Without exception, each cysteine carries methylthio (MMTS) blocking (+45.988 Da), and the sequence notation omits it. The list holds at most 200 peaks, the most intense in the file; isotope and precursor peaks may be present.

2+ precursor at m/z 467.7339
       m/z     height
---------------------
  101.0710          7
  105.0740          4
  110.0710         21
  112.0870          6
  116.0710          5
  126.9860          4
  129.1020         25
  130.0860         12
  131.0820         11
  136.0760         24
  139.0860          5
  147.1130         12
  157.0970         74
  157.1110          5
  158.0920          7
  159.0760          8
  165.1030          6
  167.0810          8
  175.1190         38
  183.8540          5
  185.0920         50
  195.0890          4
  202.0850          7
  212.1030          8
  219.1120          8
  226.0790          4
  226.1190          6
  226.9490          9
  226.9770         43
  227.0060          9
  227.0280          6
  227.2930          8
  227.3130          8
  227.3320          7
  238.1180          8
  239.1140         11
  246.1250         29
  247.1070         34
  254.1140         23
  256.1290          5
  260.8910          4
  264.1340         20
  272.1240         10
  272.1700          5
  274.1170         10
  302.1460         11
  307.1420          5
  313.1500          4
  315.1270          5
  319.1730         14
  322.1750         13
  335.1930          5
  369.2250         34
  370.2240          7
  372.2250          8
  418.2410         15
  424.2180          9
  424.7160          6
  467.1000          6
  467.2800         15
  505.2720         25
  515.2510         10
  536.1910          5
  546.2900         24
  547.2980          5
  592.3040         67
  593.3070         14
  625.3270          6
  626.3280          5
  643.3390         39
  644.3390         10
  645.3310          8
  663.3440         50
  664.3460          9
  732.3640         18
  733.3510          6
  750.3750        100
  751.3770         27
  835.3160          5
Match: SPSASSVGSR
Match confidence: confident
Elemental formula: C36H63N13O16; Explained intensity: 52%; Backbone bonds with an ion: 8 of 9; From protein: Transcription intermediary factor 1-alpha (TRIM24, O15164); Species: Homo sapiens; Measured neutral mass: 933.453 Da
Peak labels:
mz,ion
175.1190,y1
319.1730,y3
418.2410,y4
505.2720,y5
592.3040,y6
663.3440,y7
750.3750,y8
424.2180,y9^2+
185.0920,b2
272.1240,b3
158.0920,y1-NH3
302.1460,y3-NH3
645.3310,y7-H2O
732.3640,y8-H2O
733.3510,y8-NH3
167.0810,b2-H2O
254.1140,b3-H2O
157.0970,a2
131.0820,int. SA-CO
159.0760,int. SA
238.1180,int. PSA-H2O
256.1290,int. PSA
112.0870,immonium R-NH3
424.7160,y9^2+ M+1
593.3070,y6 M+1
664.3460,y7 M+1
751.3770,y8 M+1

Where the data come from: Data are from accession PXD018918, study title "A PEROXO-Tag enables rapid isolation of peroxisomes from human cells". The sample comes from Homo sapiens. Sample conditions: strain: HEK293T; material: whole-cell lysate; extract: none (whole-cell digest); pool: Control-PEROXO and HA-PEROXO cells combined, high pH fractionated. Protease: trypsin. The mass spectrometer was Q Exactive HF-X.